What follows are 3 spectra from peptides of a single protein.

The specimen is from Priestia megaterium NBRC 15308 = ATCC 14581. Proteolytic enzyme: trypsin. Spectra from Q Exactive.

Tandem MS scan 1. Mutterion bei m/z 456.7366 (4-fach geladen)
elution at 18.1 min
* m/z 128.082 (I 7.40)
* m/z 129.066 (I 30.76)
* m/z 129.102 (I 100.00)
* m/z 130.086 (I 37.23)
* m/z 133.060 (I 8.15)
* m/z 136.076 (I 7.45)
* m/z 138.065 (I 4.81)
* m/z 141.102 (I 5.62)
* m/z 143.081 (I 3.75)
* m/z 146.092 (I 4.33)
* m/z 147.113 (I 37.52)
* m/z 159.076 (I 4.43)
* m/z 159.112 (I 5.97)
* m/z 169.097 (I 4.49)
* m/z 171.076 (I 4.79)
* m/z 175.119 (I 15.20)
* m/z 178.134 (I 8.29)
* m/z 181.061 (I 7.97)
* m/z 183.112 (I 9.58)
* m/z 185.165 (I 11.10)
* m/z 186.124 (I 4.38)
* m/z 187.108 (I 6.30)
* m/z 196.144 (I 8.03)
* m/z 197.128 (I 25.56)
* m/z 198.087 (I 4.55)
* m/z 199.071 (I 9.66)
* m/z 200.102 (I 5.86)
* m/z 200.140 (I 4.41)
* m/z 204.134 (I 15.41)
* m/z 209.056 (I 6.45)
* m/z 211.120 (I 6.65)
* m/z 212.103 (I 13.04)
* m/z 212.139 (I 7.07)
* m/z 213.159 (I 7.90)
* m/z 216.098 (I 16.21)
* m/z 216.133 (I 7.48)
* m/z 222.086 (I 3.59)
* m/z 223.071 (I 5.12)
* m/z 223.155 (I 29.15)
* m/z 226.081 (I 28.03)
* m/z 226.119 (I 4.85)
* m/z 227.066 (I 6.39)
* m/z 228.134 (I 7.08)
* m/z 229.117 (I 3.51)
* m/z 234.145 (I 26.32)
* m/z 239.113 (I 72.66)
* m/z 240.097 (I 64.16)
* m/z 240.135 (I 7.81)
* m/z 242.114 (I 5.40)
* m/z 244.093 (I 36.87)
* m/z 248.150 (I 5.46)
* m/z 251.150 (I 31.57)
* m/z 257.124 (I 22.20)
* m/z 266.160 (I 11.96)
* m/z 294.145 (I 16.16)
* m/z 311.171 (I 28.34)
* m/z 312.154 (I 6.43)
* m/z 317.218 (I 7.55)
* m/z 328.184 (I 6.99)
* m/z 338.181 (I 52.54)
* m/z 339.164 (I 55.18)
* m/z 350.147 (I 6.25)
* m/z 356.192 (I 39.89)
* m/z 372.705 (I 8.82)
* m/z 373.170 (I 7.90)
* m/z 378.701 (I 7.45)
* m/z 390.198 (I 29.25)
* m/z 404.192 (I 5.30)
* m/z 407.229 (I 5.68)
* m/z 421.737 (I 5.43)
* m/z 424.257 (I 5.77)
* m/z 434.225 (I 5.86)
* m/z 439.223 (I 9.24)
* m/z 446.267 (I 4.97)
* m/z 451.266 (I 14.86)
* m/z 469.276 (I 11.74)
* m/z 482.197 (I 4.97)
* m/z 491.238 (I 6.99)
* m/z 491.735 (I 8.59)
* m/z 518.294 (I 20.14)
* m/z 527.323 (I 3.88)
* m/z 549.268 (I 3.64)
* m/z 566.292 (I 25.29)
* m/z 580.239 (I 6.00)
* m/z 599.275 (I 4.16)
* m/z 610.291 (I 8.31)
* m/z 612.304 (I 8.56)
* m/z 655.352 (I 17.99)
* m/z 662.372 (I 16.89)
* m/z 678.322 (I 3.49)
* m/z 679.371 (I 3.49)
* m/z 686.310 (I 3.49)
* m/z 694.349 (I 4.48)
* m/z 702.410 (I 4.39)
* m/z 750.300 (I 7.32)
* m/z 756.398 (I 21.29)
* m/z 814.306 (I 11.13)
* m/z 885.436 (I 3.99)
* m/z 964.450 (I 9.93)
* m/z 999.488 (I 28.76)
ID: QQVIDQINETHKNEK [secure]
Ion assignments: y1-H2O 129.102, y1-NH3 130.086, y1 147.113, int VI-CO 185.165, int QV-CO 200.140, int VI 213.159, int DQ-CO 216.098, int QV 228.134, int ID 229.117, b2-H2O 239.113, b2-NH3 240.097, int DQ 244.093, b2 257.124, int HK 266.160, y5++ 328.184, b3-H2O 338.181, b3-NH3 339.164, b3 356.192, y3-NH3 373.170, y6++ 378.701, y3 390.198, b4-H2O 451.266, b4 469.276, int NETH 482.197, y8-H2O++ 491.238, y8-NH3++ 491.735, y4 518.294, b5-H2O 566.292, y10-NH3++ 612.304, y5 655.352, y11++ 678.322, b6-H2O 694.349, y6 756.398, y7 885.436, y8 999.488

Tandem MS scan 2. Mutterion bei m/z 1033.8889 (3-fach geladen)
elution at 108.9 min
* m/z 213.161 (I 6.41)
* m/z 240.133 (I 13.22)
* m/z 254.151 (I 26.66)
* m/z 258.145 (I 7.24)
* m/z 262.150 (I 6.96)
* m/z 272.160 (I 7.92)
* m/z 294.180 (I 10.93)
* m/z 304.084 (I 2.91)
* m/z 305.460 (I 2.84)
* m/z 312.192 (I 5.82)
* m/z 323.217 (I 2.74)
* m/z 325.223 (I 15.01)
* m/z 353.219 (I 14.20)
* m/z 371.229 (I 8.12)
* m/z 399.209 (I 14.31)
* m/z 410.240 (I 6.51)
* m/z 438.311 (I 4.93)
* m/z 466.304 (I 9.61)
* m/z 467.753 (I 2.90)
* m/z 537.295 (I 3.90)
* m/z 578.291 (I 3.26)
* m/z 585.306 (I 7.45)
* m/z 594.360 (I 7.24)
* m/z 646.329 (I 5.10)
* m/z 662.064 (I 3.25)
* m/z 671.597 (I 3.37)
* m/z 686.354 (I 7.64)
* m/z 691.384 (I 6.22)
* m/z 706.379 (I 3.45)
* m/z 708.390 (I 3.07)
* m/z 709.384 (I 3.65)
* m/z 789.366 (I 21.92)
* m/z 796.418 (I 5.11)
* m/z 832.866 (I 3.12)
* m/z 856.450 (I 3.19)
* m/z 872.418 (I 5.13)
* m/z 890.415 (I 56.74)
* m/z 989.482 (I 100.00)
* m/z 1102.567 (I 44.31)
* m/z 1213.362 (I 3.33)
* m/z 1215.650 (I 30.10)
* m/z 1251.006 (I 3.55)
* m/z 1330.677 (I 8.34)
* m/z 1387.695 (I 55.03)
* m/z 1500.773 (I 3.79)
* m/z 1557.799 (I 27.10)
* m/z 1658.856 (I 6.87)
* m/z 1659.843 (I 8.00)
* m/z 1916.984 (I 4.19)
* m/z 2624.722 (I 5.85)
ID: LGTVLGANPLTFSGLTGIGDLIVTCTSVHSR [secure]
Ion assignments: int VL 213.161, int GTV-H2O 240.133, b3-H2O 254.151, int GTV 258.145, y2 262.150, b3 272.160, int PLT-H2O 294.180, int PLT 312.192, b4-H2O 353.219, b4 371.229, y3 399.209, b5-H2O 466.304, y5 585.306, b7-H2O 594.360, y6 686.354, b8-NH3 709.384, y7 789.366, y8 890.415, y9 989.482, y10 1102.567, y11 1215.650, y12 1330.677, y13 1387.695, y14 1500.773, y15 1557.799, y16 1658.856

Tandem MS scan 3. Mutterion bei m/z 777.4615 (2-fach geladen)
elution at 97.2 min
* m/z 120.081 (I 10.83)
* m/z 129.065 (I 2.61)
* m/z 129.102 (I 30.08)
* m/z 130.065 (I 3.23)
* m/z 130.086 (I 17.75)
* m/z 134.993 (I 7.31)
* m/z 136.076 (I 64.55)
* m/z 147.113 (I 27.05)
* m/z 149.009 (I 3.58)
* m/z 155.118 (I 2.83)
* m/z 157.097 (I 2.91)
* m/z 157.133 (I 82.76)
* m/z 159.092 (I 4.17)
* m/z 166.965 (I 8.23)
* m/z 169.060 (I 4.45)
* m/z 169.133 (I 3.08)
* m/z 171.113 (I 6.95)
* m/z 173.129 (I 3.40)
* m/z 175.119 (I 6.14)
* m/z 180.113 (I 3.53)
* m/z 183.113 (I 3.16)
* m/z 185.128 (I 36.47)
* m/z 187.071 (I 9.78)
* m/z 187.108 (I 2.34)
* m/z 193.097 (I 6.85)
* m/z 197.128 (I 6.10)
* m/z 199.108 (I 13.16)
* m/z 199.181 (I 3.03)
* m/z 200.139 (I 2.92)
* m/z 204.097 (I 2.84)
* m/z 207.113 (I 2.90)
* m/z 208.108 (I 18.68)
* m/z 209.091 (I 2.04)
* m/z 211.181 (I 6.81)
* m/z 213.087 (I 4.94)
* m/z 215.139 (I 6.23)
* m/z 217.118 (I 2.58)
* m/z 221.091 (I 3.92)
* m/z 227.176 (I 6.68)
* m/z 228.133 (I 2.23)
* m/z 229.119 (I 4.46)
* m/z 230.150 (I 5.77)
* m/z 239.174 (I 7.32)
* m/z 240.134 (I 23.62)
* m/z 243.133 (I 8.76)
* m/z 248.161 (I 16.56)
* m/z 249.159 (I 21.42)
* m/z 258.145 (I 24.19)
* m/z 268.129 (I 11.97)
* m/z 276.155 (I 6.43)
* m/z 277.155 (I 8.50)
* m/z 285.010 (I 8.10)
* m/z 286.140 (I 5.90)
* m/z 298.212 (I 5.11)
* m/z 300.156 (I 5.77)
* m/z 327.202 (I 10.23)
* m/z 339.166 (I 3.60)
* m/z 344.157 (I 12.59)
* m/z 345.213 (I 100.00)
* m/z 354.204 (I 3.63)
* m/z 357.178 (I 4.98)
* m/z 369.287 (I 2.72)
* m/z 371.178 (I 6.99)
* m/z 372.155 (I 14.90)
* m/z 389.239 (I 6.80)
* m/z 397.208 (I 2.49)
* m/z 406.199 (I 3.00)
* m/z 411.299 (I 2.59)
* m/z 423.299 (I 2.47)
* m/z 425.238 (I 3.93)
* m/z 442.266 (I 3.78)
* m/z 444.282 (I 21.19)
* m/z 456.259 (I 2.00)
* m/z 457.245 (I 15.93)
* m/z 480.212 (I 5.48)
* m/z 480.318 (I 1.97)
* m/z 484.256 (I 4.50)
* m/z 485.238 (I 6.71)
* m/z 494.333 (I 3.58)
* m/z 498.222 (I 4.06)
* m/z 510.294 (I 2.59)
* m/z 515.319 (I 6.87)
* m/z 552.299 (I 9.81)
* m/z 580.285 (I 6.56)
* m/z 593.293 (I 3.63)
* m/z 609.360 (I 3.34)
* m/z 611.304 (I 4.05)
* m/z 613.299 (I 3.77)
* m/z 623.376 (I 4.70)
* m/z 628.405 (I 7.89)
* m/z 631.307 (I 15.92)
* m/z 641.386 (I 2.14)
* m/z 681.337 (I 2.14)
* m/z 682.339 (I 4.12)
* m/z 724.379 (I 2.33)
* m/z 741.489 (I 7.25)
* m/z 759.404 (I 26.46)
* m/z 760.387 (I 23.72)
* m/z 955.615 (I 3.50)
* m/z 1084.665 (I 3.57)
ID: AIEGVETLILAVPTK [secure]
Ion assignments: y1-H2O 129.102, y1-NH3 130.086, y1 147.113, a2 157.133, b2 185.128, y2-H2O 230.150, y2 248.161, int EGV-H2O 268.129, int EGV 286.140, int ILA 298.212, int IEG 300.156, y3-H2O 327.202, y3 345.213, int LILA 411.299, y4 444.282, y5 515.319, y6 628.405, b7-H2O 682.339, y7 741.489, y9 955.615, y10 1084.665

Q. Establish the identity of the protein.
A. Glycerol-3-phosphate dehydrogenase [NAD(P)+] (gpsA, A0A0B6AIZ0).

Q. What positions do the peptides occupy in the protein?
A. QQVIDQINETHKNEK (34-48), AIEGVETLILAVPTK (68-82), LGTVLGANPLTFSGLTGIGDLIVTCTSVHSR (224-254).

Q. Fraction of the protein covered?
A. Coverage 18% (61/343 residues).